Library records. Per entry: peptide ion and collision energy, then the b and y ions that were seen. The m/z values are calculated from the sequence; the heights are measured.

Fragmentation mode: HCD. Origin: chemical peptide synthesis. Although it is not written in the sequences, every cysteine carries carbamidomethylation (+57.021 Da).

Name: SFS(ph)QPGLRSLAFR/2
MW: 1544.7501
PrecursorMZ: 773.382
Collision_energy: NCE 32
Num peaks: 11
175.119 49 y1+
235.108 9 b2+
322.187 6 y2+
375.224 2 y6++
393.224 8 y3+
506.309 6 y4+
508.804 100 y9++
572.833 73 y10++
593.341 18 y5+
656.332 7 y11++
1016.600 7 y9+

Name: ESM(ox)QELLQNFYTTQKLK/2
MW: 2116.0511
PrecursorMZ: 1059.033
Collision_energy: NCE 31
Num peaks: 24
147.113 11 y1+
260.197 25 y2+
364.117 11 b3+
388.292 32 y3+
492.176 25 b4+
516.350 21 y4+
617.398 34 y5+
621.218 38 b5+
718.446 48 y6+
734.303 35 b6+
748.927 4 y12++
813.448 4 y13++
847.387 28 b7+
877.478 6 y14++
881.509 52 y7+
950.995 14 y15++
975.445 6 b8+
994.512 11 y16++
1028.578 42 y8+
1142.620 96 y9+
1270.679 100 y10+
1383.763 91 y11+
1496.847 53 y12+
1625.890 6 y13+

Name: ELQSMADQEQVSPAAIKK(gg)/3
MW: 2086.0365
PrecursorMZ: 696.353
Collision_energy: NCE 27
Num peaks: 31
243.134 7 b2+
261.156 12 y1+
371.193 6 b3+
371.235 38 y6++
389.251 34 y2+
414.751 20 y7++
458.225 5 b4+
502.335 15 y3+
528.314 1 y9++
573.372 17 y4+
589.265 5 b5+
592.835 1 y10++
644.409 14 y5+
656.865 1 y11++
660.302 10 b6+
741.462 100 y6+
749.897 9 y13++
775.329 5 b7+
815.417 6 y14++
828.494 72 y7+
858.933 14 y15++
903.388 6 b8+
913.951 4 b17++
922.962 5 y16++
927.562 21 y8+
1032.430 7 b9+
1055.621 6 y9+
1160.489 9 b10+
1184.663 4 y10+
1259.557 2 b11+
1346.589 1 b12+

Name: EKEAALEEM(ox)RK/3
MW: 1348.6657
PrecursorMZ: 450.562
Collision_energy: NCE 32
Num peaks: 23
147.113 10 y1+
225.628 18 y3++
258.145 17 b2+
290.150 23 y4++
303.214 11 y2+
354.671 23 y5++
387.187 17 b3+
411.213 59 y6++
446.731 57 y7++
450.249 67 y3+
458.225 5 b4+
482.250 68 y8++
529.262 14 b5+
546.771 88 y9++
579.292 75 y4+
602.287 7 b10++
610.819 8 y10++
642.346 6 b6+
708.334 100 y5+
771.388 5 b7+
821.419 30 y6+
892.456 17 y7+
963.493 5 y8+

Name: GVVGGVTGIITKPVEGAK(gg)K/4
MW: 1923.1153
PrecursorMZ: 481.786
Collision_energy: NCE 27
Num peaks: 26
147.113 13 y1+
157.097 41 b2+
256.166 8 b3+
313.187 12 b4+
370.208 6 b5+
389.251 10 y2+
395.571 8 y10+++
421.740 19 y7++
460.288 9 y3+
485.788 19 y8++
485.956 8 y13+++
517.309 22 y4+
536.311 50 y9++
592.854 100 y10++
593.344 61 b18+++
627.346 16 b8+
646.352 17 y5+
649.396 22 y11++
677.906 58 y12++
728.430 86 y13++
740.430 6 b9+
777.964 5 y14++
806.475 18 y15++
834.986 26 y16++
842.473 69 y7+
1071.616 6 y9+

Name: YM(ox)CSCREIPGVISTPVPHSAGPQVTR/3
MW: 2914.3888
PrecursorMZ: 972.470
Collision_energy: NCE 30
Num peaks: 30
175.119 6 y1+
476.752 10 y9++
525.278 85 y10++
558.717 11 b8++
600.346 3 y5+
623.339 26 y12++
635.754 11 b10++
657.368 15 y6+
673.862 2 y13++
685.289 37 b11++
728.405 13 y7+
741.831 10 b12++
773.920 6 y15++
785.347 3 b13++
815.437 39 y8+
900.492 3 y18++
952.496 11 y9+
1003.343 3 b7+
1049.549 100 y10+
1116.427 42 b8+
1148.617 8 y11+
1245.670 65 y12+
1270.501 2 b10+
1346.718 3 y13+
1369.570 11 b11+
1433.750 10 y14+
1482.654 3 b12+
1569.686 3 b13+
1670.734 6 b14+
1866.855 2 b16+

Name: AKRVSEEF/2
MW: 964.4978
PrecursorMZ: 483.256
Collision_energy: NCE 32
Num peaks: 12
166.086 100 y1+
295.129 2 y2+
336.195 12 b6++
356.240 18 b3+
400.717 40 b7++
447.738 3 y7++
455.309 9 b4+
542.341 14 b5+
671.383 77 b6+
766.373 22 y6+
800.426 98 b7+
894.468 2 y7+

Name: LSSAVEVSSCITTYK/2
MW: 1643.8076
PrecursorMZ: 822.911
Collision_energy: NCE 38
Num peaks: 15
147.113 45 y1+
201.123 63 b2+
288.155 10 b3+
310.176 48 y2+
359.193 25 b4+
411.224 56 y3+
458.261 9 b5+
512.271 100 y4+
625.356 21 y5+
785.386 25 y6+
872.418 23 y7+
959.450 97 y8+
1058.519 45 y9+
1187.561 56 y10+
1286.630 9 y11+

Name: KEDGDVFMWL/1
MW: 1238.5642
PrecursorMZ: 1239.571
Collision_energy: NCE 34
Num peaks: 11
258.145 16 b2+
318.181 20 y2+
373.172 24 b3+
430.193 12 b4+
449.222 3 y3+
545.220 100 b5+
596.290 3 y4+
644.289 86 b6+
791.357 83 b7+
922.398 77 b8+
1108.477 35 b9+